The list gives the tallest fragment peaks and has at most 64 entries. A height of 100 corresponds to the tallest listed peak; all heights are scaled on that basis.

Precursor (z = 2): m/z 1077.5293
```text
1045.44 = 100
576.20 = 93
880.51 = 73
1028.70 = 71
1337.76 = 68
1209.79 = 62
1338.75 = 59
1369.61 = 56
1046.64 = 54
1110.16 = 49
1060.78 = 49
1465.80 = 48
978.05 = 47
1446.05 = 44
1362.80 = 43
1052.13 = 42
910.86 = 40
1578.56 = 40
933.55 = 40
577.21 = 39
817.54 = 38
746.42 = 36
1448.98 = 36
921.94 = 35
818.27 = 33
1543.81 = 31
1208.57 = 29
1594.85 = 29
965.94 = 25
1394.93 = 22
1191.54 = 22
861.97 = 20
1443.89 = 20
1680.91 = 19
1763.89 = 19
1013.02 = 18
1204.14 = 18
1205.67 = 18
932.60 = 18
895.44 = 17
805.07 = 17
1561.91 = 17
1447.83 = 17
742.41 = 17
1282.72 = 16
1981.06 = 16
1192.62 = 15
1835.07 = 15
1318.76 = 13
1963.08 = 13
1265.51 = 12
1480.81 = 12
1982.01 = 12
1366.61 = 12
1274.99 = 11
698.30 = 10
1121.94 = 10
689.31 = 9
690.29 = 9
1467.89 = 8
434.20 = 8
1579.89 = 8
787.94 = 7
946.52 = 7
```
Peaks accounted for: y5 576.20, y5 isotope 577.21, y6 689.31, y7-H2O 742.41, y14-H2O++ 787.94, y8 817.54, b7 818.27, y9 932.60, b8 946.52, y10 1045.44, y10 isotope 1046.64, y11-NH3 1191.54, y11-NH3 isotope 1192.62, b10-NH3 1205.67, y11 1208.57, b11 1337.76, b11 isotope 1338.75, a12 1366.61, b13 1465.80, b14 1578.56
Putative peptide: TVLTM[Oxidation]QQQYLDGAITNGER
Posterior probability: 0.99
Other candidates: none found
PTMs: oxidation on M5 | Calculated monoisotopic mass: 2153.0423 Da | Precursor mass error: +0.8 ppm | Explained intensity: 38% | Backbone bonds with an ion: 7 of 18 | Source protein: DNA-directed RNA polymerase subunit beta' (rpoC, A0A7W8E2M8) | Protein positions: 670-688 | Precursor neutral mass: 2153.044 Da | Order taken from the database: T1-Q7, G12-A13, T15-R19

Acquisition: The sample comes from Granulicella sp. The study tests how manganese, the trace element that best enhanced growth, changes the cytosolic proteome of two Acidobacteria strains (Granulicella sp. 5B5 and WH15) isolated from decaying wood. Cultures grown in PSYL5 medium with MnCl2 or without trace elements were harvested at day 4 in triplicate, and protein lanes were cut into gel slices for LC-MS/MS. Sample details: strain: WH15; genome: CP042596; material: cells (cytosolic protein extract); time: day 4 of growth; medium: PSYL5 medium. The proteins had been digested by trypsin. Tandem mass spectra were obtained on LTQ Orbitrap Velos by means of CID fragmentation. MS2 resolution: low (0.5 m/z tolerance).